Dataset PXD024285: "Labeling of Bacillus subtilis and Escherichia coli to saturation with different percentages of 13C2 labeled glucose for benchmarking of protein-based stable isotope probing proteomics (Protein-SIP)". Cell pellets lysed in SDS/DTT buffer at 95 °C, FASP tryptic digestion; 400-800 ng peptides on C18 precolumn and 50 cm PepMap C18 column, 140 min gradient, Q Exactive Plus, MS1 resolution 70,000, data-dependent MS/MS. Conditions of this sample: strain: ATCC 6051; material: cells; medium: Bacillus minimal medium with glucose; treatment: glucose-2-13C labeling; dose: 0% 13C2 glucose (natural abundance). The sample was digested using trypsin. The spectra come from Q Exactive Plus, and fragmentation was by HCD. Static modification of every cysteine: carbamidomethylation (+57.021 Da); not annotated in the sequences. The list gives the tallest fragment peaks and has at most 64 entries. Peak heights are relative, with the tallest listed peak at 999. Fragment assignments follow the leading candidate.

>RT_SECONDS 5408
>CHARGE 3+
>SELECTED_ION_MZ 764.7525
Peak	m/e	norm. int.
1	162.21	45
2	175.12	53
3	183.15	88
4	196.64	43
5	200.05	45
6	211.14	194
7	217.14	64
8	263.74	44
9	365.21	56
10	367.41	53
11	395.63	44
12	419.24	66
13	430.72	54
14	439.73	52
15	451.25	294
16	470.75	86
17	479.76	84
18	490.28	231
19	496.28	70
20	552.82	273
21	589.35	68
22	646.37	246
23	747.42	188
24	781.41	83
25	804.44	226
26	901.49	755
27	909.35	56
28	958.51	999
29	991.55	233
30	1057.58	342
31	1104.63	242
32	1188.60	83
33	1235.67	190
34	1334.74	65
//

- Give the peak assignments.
  175.12  y1 +R
419.24  y3 +PF
490.28  y4 +A
589.35  y5 +V
646.37  y6 +G
747.42  y7 +T
804.44  y8 +G
901.49  y9 +P
451.25  y9(2+)
958.51  y10 +G
479.76  y10(2+)
1057.58  y11 +V
1188.60  y12 +M
211.14  b2 +LP
781.41  b7
439.73  b8(2+) +P
991.55  b9 +I
496.28  b9(2+)
1104.63  b10 +I
552.82  b10(2+)
1235.67  b11 +M
1334.74  b12 +V
365.21  y7-H2O(2+)
470.75  y10-H2O(2+)
430.72  b8-H2O(2+)
183.15  a2

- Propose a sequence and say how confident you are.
  LPKDPETPIIMVGPGTGVAPFR (confidence 99%)